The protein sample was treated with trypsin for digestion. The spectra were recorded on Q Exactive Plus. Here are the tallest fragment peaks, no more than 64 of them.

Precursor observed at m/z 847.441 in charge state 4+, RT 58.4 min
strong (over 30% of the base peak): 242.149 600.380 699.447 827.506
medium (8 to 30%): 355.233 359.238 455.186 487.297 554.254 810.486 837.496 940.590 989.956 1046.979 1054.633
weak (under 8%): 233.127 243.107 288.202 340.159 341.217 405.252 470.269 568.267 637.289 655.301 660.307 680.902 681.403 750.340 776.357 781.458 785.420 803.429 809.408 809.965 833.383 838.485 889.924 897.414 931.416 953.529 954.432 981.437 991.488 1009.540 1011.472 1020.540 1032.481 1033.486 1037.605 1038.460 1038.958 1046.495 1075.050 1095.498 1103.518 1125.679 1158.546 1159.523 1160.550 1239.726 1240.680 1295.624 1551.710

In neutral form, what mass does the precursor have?
3385.735 Da, the result of (m/z minus 1.00728) times 4.

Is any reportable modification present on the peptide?
No.

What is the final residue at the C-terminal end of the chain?
Arginine (R).

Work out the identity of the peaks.
y2	288.202
y3	359.238
y4	487.297
y5	600.380
y6	699.447
y7	827.506
y8	940.590
y9	1054.633
y10	1125.679
b2	242.149
b3	355.233
b7	809.408
y4-NH3	470.269
y7-NH3	810.486
y9-NH3	1037.605
b20-NH3(2+)	1158.546
int. QN	243.107
int. PQN	340.159
int. IQV	341.217
int. PQND	455.186
int. PQNDV	554.254
int. PQNDVT	655.301

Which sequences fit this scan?
1. IQLPQNDVTFEQVHQQNQNANIQVIQALR, almost certain

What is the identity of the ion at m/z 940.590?
The signal at m/z 940.590 is annotated y8: the last 8 residues (IQVIQALR), charge 1+.

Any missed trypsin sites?
None were missed.

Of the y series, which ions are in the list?
y2, y3, y4, y5, y6, y7, y8, y9 and y10.